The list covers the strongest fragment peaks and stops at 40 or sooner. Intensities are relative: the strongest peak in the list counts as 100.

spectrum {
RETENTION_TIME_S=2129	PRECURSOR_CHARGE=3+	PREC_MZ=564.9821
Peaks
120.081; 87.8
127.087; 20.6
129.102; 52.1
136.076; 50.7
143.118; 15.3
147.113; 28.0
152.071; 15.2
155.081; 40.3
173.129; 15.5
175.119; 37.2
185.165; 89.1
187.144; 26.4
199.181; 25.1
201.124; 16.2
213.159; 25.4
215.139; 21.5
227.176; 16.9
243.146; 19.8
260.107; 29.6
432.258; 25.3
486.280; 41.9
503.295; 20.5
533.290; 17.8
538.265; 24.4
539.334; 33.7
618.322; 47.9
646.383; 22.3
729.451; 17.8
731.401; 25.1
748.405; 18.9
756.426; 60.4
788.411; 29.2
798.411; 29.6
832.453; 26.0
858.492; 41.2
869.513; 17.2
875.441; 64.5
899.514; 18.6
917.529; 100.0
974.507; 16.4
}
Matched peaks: 175.119 = y1, 503.295 = y4, 618.322 = y5, 731.401 = y6, 832.453 = y7, 201.124 = b2, 538.265 = b5, 748.405 = b7, 243.146 = y4-H2O²⁺, 173.129 = a2
ID: SIHEAPLLTLDTNLR
ID confidence: 99%
Modifications: none
Chemical formula: C74H125N21O24
Mass error: +2.3 ppm
Intensity explained: 19%
Bond coverage: 8 of 14
Observed mass: 1691.924 Da

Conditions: Sample: Pocillopora acuta. Recorded for this sample: material: whole larvae (pool of 10); time: stage 4 settler. Protease used: trypsin. Instrument and fragmentation method: Q Exactive HF, HCD.